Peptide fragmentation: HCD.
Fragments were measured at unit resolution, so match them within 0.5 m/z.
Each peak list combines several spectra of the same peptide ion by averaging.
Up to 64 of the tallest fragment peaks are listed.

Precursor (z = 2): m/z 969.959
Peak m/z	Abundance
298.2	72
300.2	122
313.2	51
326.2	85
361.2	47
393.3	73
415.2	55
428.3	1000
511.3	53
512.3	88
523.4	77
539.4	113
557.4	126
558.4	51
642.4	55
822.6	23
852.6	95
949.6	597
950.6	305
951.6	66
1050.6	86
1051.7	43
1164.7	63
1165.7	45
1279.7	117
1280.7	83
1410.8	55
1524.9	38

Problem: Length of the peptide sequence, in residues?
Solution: Length: 18 residues.

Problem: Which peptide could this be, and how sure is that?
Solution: {"EDVANMDNTPPVVEPPSK": "99%"}

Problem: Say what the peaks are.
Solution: 313.2 = y3-H2O, 326.2 = b3-H2O, 415.2 = b4, 428.3 = y4, 511.3 = b5-H2O, 512.3 = b5-NH3, 539.4 = y5-H2O, 557.4 = y5, 558.4 = y5 isotope, 642.4 = b6-H2O, 852.6 = y8, 949.6 = y9, 950.6 = y9 isotope, 1050.6 = y10, 1051.7 = y10 isotope, 1164.7 = y11, 1165.7 = y11 isotope, 1279.7 = y12, 1280.7 = y12 isotope, 1410.8 = y13, 1524.9 = y14

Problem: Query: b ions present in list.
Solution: b4.

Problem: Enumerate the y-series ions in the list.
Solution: y4, y5, y8, y9, y10, y11, y12, y13 and y14.